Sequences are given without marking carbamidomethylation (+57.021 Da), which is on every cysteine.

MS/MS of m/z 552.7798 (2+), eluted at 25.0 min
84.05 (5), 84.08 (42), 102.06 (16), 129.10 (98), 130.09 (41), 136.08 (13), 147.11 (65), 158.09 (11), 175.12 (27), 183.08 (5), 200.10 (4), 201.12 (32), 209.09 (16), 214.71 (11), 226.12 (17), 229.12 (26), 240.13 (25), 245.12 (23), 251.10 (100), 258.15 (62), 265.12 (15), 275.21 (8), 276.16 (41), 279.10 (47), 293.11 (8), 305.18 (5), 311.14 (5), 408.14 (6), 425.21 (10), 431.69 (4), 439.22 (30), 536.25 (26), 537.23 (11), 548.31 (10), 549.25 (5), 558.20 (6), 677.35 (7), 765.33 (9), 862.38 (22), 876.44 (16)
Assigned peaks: 147.11 y1 +K, 275.21 y2 +K, 548.31 y5 +GSE, 677.35 y6 +E, 876.44 y8 +AQ, 229.12 b2 +VE, 129.10 y1-H2O, 130.09 y1-NH3, 201.12 a2, 84.05 imm. E-H2O, 84.08 imm. K-NH3, 102.06 imm. E
Best candidate: VEAQEGSEKK - 0.99
Molecular formula: C45H77N13O19
Matched intensity: 39%
Taxon: Staphylococcus aureus
Observed mass: 1103.545 Da
Order taken from the database: V1-E2, A3-Q4, G6-E8

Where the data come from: The specimen is from Staphylococcus aureus. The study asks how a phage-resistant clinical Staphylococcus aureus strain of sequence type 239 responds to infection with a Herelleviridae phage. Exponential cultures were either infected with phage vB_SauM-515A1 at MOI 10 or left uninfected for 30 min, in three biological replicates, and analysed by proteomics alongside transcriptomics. Sample conditions: strain: SA191REV (sequence type 239); material: cells; medium: LB. The proteins underwent trypsin digestion. What were the spectra measured on? Q Exactive HF.